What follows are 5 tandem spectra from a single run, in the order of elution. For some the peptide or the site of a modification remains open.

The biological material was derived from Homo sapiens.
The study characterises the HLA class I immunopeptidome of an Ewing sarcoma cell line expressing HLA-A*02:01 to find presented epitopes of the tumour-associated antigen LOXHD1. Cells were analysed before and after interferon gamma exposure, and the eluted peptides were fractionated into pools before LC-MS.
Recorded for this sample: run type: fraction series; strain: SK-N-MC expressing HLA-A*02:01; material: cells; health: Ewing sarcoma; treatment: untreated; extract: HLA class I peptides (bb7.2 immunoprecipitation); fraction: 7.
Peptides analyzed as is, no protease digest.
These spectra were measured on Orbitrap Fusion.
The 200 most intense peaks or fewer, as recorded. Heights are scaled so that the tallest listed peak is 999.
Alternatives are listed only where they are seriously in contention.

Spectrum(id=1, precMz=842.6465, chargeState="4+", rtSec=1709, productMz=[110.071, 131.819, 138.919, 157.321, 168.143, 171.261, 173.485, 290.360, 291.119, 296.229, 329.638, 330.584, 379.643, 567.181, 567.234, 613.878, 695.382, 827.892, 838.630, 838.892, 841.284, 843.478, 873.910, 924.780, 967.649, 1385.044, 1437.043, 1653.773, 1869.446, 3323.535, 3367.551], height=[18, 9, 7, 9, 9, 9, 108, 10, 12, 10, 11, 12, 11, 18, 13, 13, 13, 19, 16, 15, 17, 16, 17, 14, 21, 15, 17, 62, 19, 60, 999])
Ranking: not identified

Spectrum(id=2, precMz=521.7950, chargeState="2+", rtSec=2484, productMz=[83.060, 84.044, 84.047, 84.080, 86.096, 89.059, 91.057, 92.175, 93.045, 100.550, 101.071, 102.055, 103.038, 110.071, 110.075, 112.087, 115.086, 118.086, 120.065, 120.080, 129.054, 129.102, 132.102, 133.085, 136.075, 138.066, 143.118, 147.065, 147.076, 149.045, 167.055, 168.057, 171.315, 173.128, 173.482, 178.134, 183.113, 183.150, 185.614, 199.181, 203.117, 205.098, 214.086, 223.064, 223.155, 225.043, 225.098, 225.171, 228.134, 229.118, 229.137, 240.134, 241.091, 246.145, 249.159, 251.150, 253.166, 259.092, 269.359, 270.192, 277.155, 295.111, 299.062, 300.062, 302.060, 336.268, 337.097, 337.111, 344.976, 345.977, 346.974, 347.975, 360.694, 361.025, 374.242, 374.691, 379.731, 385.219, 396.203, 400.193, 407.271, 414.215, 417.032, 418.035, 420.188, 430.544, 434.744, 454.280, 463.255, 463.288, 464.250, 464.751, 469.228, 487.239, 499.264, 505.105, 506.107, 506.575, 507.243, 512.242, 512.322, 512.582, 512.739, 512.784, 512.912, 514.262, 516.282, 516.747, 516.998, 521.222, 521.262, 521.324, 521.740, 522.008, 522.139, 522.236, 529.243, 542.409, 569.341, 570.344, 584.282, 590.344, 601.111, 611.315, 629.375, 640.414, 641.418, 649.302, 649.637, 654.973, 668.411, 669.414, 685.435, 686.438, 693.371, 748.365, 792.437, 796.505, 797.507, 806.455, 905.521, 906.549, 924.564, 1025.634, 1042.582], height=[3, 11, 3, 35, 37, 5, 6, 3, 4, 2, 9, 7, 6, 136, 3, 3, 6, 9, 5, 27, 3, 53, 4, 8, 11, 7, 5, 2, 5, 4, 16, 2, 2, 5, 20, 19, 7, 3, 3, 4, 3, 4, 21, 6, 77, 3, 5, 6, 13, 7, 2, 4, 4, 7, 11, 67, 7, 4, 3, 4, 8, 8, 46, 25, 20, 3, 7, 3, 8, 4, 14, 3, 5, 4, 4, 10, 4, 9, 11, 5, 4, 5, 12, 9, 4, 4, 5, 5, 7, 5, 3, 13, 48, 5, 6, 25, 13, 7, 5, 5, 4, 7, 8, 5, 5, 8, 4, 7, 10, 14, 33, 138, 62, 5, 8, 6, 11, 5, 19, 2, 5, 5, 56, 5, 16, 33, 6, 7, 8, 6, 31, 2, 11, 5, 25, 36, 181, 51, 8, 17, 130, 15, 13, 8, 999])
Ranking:
#1 HLYLRGGAGV	85%
Share of listed intensity explained: 54% | Protein's organism: Homo sapiens
Fragment ions:
- L/I immonium, 86.096
- H immonium, 110.071
- R-17 immonium, 112.087
- y(1), 118.086
- Y immonium, 136.075
- a(2), 223.155
- y(3)-18, 228.134
- y(3)-18 13C, 229.137
- y(3), 246.145
- b(2), 251.150
- b(3)-18, 396.203
- b(3), 414.215
- b(8)^2, 434.744
- b(9)^2, 463.255
- y(6)-17, 499.264
- p-18^2, 512.784
- y(6), 516.282
- y(7), 629.375
- y(8), 792.437
- y(9), 905.521
- p, 1042.582

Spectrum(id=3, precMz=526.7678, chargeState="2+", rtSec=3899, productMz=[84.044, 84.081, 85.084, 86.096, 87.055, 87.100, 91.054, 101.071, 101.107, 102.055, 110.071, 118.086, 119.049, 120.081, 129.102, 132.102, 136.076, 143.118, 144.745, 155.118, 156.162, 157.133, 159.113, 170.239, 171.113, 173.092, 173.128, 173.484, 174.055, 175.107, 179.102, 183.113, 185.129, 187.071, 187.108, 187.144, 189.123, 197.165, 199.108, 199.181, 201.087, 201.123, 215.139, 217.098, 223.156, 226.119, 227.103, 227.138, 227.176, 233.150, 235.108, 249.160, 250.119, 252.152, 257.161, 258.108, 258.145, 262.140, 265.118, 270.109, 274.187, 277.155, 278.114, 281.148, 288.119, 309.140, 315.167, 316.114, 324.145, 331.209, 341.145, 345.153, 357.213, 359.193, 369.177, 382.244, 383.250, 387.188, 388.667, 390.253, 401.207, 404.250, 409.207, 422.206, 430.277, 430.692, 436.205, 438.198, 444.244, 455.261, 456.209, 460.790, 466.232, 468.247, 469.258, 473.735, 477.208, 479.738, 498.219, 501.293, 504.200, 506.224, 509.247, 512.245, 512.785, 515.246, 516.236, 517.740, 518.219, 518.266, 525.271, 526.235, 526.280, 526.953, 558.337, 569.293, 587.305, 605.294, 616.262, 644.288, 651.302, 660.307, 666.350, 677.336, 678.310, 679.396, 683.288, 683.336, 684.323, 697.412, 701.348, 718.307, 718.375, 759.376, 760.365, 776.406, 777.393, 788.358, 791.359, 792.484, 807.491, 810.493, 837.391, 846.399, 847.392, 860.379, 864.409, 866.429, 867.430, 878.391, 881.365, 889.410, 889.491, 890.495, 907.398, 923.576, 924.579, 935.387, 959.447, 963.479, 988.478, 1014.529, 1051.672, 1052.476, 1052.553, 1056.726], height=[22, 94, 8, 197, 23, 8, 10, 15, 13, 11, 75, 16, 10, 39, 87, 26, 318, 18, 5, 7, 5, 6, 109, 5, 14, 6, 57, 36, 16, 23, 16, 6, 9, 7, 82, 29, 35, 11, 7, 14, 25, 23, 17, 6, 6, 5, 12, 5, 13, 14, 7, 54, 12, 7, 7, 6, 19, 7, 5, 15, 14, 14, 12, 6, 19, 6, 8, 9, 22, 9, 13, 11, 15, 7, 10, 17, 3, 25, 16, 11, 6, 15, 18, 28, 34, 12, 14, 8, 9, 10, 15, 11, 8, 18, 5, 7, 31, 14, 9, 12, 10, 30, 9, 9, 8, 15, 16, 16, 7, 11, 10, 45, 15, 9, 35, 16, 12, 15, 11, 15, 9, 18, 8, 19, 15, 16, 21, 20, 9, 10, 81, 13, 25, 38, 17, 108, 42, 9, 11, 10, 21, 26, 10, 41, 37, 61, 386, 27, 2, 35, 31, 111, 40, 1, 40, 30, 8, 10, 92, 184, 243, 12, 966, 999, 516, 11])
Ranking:
#1 SVAESLNYVA	98%
Share of listed intensity explained: 25% | Protein's organism: Homo sapiens
Fragment ions:
- E-18 immonium, 84.044
- L/I immonium, 86.096
- N immonium, 87.055
- L/I immonium 13C, 87.100
- E immonium, 102.055
- Y immonium, 136.076
- a(2), 159.113
- y(2)-18, 171.113
- b(2), 187.108
- y(2), 189.123
- b(3), 258.145
- AES-18 internal, 270.109
- AES internal, 288.119
- SLN internal, 315.167
- a(4), 359.193
- b(4)-18, 369.177
- b(4), 387.188
- b(5)-18, 456.209
- y(4), 466.232
- b(6)-18, 569.293
- b(6), 587.305
- y(6), 666.350
- b(7)-18, 683.336
- b(7)-17, 684.323
- b(7), 701.348
- b(8)-18, 846.399
- b(8)-17, 847.392
- b(8), 864.409
- y(8), 866.429
- y(8) 13C, 867.430
- b(9), 963.479

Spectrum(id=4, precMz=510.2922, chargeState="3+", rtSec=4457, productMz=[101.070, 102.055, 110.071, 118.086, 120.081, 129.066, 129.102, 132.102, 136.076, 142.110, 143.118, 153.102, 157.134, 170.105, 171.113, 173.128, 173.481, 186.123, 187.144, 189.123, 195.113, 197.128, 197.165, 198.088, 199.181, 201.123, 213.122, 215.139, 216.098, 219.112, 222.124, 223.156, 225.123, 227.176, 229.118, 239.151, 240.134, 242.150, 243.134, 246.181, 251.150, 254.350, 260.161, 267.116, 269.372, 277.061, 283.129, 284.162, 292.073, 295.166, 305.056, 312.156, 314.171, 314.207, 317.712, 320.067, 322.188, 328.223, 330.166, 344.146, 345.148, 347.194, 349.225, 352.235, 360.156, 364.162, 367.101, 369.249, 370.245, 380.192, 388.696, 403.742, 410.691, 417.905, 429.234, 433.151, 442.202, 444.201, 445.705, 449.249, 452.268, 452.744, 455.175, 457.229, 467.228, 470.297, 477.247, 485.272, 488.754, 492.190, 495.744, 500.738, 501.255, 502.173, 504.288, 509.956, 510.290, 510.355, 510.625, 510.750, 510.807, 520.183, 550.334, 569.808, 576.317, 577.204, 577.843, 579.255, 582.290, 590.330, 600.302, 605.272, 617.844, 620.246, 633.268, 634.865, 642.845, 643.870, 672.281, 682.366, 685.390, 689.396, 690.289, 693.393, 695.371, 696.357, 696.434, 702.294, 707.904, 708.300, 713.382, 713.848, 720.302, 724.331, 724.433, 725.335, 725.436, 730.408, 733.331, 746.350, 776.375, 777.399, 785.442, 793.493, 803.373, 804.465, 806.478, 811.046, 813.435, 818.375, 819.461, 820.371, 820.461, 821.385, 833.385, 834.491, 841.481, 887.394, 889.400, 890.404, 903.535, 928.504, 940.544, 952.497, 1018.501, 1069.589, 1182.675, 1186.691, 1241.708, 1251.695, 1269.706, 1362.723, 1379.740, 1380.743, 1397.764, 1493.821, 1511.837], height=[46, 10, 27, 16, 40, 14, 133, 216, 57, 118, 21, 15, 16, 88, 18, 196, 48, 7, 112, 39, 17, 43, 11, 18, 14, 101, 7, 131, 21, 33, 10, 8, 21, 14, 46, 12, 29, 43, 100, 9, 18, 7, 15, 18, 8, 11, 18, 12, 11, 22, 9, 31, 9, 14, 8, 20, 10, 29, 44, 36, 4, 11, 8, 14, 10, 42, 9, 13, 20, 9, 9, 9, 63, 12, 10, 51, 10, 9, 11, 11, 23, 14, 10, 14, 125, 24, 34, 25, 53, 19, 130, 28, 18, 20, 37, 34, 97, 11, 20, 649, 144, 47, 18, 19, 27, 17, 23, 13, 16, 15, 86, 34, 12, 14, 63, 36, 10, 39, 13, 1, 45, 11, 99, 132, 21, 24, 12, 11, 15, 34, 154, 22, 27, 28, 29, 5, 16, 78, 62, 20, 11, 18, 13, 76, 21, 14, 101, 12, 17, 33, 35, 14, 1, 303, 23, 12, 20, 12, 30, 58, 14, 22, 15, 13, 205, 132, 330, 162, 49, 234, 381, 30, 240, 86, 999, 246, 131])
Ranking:
#1 KQLDDLKVELSQL	99%
Share of listed intensity explained: 39% | Protein's organism: Homo sapiens
Fragment ions:
- Q immonium, 101.070
- E immonium, 102.055
- b(2)-18^2, 120.081
- y(1), 132.102
- LS-28 internal, 173.128
- SQ-18 internal, 198.088
- LS internal, 201.123
- SQ internal, 216.098
- LD internal, 229.118
- b(2)-18, 239.151
- b(2)-17, 240.134
- y(2)-18, 242.150
- y(2)-17, 243.134
- y(2), 260.161
- y(3)-17, 330.166
- LDD internal, 344.146
- LDD internal 13C, 345.148
- y(3), 347.194
- b(3)-18, 352.235
- b(3), 370.245
- VELS internal, 429.234
- LDDL internal, 457.229
- LKVE internal, 470.297
- b(4), 485.272
- p-18^3, 504.288
- p^3, 510.290
- p^3 13C, 510.625
- b(5)-18, 582.290
- b(5), 600.302
- a(6), 685.390
- b(6)-18, 695.371
- b(6)-17, 696.357
- b(6), 713.382
- b(7), 841.481
- b(8), 940.544
- b(9), 1069.589
- b(10), 1182.675
- a(11), 1241.708
- b(11)-18, 1251.695
- b(11), 1269.706
- b(12), 1397.764
Likely also present: TLLPEHIVV, 2+, precursor 510.81. Ions: y(1) 118.086, b(2) 215.139, b(3) 328.223, y(6) 693.393, b(7) 804.465, y(7) 806.478, b(8) 903.535

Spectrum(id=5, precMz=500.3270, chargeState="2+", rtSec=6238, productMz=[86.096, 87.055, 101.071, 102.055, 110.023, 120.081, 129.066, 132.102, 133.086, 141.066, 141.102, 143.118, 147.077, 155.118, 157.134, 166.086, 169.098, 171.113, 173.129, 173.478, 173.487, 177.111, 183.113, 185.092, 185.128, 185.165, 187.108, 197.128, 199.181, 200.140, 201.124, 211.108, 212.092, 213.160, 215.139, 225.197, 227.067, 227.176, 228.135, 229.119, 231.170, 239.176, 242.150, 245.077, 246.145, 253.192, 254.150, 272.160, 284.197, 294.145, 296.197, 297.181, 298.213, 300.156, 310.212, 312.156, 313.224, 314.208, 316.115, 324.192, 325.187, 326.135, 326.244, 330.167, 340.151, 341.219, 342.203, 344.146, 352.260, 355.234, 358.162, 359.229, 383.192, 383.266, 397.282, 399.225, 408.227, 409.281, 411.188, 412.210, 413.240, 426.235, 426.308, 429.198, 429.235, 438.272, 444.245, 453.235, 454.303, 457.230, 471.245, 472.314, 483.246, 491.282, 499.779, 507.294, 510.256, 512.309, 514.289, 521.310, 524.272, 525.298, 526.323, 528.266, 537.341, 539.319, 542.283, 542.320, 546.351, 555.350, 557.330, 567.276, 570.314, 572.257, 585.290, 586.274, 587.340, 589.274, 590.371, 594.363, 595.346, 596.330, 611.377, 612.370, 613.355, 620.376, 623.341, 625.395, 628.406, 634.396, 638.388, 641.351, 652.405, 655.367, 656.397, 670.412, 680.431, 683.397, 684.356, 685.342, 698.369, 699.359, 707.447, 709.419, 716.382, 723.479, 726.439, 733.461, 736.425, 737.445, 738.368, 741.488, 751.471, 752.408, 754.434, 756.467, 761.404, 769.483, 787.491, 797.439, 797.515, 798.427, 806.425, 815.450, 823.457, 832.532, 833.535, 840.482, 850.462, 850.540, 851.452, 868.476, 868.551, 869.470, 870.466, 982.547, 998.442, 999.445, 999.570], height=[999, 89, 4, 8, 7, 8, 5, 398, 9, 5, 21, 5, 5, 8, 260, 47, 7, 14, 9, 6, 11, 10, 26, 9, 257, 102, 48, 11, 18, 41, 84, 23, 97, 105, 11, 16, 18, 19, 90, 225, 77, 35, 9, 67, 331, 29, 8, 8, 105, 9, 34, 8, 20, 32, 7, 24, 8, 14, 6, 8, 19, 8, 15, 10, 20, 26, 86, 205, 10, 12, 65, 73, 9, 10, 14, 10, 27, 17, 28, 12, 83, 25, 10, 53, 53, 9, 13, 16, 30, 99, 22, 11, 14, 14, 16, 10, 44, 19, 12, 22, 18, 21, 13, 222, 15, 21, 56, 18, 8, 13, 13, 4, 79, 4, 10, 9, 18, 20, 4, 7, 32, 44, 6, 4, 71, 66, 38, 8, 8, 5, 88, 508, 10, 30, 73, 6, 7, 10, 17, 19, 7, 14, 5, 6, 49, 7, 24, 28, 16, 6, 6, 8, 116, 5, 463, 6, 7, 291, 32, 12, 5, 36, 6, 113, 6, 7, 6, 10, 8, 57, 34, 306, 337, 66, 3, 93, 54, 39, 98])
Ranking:
#1 AIVISATLVI	65%
#2 VLLGATTLVL	20%
Fragment ions for the first candidate:
- L/I immonium, 86.096
- y(1), 132.102
- a(2), 157.134
- b(2), 185.128
- y(2)-18, 213.160
- y(2), 231.170
- ISA-18 internal, 254.150
- ISA internal, 272.160
- b(3), 284.197
- TLV-18 internal, 296.197
- TLV internal, 314.208
- y(3)-18, 326.244
- b(4), 397.282
- b(6)-18, 537.341
- b(6), 555.350
- a(7), 628.406
- b(7)-18, 638.388
- b(7), 656.397
- a(8), 741.488
- b(8)-18, 751.471
- b(8), 769.483
- y(8)-18, 797.515
- b(9)-18, 850.540
- b(9), 868.551